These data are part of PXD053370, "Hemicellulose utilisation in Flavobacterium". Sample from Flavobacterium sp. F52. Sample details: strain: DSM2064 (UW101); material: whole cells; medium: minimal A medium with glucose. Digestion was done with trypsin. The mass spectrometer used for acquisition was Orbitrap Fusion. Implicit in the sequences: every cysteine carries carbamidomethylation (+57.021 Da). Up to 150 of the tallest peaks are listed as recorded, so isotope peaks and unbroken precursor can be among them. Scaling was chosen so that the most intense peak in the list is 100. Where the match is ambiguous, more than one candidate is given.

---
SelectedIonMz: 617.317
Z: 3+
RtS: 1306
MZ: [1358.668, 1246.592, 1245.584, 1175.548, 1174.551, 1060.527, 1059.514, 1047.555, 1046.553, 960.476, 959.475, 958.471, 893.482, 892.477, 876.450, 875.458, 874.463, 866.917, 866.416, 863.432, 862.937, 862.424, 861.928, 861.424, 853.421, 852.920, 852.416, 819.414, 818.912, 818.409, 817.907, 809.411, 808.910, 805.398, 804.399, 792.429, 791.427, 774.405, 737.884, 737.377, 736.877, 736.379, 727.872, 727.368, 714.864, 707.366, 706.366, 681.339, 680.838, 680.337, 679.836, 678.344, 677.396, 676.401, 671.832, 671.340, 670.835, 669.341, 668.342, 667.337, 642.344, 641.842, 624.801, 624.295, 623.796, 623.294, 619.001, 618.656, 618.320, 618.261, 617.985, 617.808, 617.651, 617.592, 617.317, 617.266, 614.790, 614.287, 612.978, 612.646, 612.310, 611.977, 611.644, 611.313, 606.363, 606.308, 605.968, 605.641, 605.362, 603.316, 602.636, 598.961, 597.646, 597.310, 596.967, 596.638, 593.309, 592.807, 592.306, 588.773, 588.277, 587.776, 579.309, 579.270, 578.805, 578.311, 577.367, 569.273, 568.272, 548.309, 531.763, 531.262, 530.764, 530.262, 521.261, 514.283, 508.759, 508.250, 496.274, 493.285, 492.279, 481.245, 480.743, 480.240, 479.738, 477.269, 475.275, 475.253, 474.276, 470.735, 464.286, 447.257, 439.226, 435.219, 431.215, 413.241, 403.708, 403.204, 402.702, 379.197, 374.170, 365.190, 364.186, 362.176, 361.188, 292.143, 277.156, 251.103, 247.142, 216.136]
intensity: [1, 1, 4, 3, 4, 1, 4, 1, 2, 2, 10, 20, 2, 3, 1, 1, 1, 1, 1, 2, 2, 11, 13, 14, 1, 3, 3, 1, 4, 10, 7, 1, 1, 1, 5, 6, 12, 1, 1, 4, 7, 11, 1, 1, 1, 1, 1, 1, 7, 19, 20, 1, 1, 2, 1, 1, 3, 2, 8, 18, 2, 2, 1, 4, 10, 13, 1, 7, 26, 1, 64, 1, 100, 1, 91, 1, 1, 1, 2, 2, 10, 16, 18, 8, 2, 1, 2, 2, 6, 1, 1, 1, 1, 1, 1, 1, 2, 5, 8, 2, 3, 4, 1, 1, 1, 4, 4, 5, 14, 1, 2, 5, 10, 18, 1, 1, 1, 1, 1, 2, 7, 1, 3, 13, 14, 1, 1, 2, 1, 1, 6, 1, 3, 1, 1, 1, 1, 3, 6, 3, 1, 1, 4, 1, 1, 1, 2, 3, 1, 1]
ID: KSYIIADTPGHVEYTR, probability 0.99
Modified residues: none
Calculated mass: 1848.9370 Da
Intensity explained: 92%
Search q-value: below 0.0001
Peak assignments: {"439.226": "y3 +YTR", "568.272": "y4 +E", "667.337": "y5 +V", "804.399": "y6 +H", "402.702": "y6++", "861.424": "y7 +G", "431.215": "y7++", "958.471": "y8 +P", "479.738": "y8++", "1059.514": "y9 +T", "530.262": "y9++", "1174.551": "y10 +D", "587.776": "y10++", "1245.584": "y11 +A", "623.294": "y11++", "1358.668": "y12 +I", "679.836": "y12++", "736.379": "y13++ +I", "817.907": "y14++ +Y", "216.136": "b2 +KS", "379.197": "b3 +Y", "492.279": "b4 +I", "605.362": "b5 +I", "676.401": "b6 +A", "791.427": "b7 +D", "892.477": "b8 +T", "1046.553": "b10 +PG", "592.306": "b11++ +H", "641.842": "b12++ +V", "706.366": "b13++ +E", "470.735": "y8-H2O++", "521.261": "y9-H2O++", "579.270": "y10-NH3++", "614.287": "y11-H2O++", "670.835": "y12-H2O++", "727.368": "y13-H2O++", "808.910": "y14-H2O++", "852.416": "y15-H2O++", "361.188": "b3-H2O", "362.176": "b3-NH3", "474.276": "b4-H2O", "475.253": "b4-NH3", "774.405": "b7-NH3", "874.463": "b8-H2O", "875.458": "b8-NH3", "464.286": "a4", "577.367": "a5", "611.313": "precursor-H2O+++", "611.644": "precursor-NH3+++", "617.317": "precursor+++", "251.103": "internal SY", "277.156": "internal YI", "364.186": "internal SYI", "413.241": "internal IIAD", "477.269": "internal SYII", "365.190": "internal SYI 13C", "403.204": "y6++ 13C", "403.708": "y6++ 13C2", "475.275": "b4-H2O 13C", "480.240": "y8++ 13C", "480.743": "y8++ 13C2", "481.245": "y8++ 13C3", "493.285": "b4 13C", "530.764": "y9++ 13C", "531.262": "y9++ 13C2", "531.763": "y9++ 13C3", "569.273": "y4 13C", "588.277": "y10++ 13C", "588.773": "y10++ 13C2", "592.807": "b11++ 13C", "593.309": "b11++ 13C2", "611.977": "precursor-NH3+++ 13C", "612.310": "precursor-NH3+++ 13C2", "612.646": "precursor-NH3+++ 13C3", "614.790": "y11-H2O++ 13C", "617.651": "precursor+++ 13C", "617.985": "precursor+++ 13C2", "618.320": "precursor+++ 13C3", "623.796": "y11++ 13C", "624.295": "y11++ 13C2", "624.801": "y11++ 13C3", "642.344": "b12++ 13C", "668.342": "y5 13C", "669.341": "y5 13C2", "671.340": "y12-H2O++ 13C", "680.337": "y12++ 13C", "680.838": "y12++ 13C2", "681.339": "y12++ 13C3", "727.872": "y13-H2O++ 13C", "736.877": "y13++ 13C", "737.377": "y13++ 13C2", "737.884": "y13++ 13C3", "792.429": "b7 13C", "805.398": "y6 13C", "809.411": "y14-H2O++ 13C", "818.409": "y14++ 13C", "818.912": "y14++ 13C2", "819.414": "y14++ 13C3", "852.920": "y15-H2O++ 13C", "853.421": "y15-H2O++ 13C2", "862.424": "y7 13C", "863.432": "y7 13C2", "893.482": "b8 13C", "959.475": "y8 13C", "960.476": "y8 13C2", "1047.555": "b10 13C", "1060.527": "y9 13C", "1175.548": "y10 13C", "1246.592": "y11 13C"}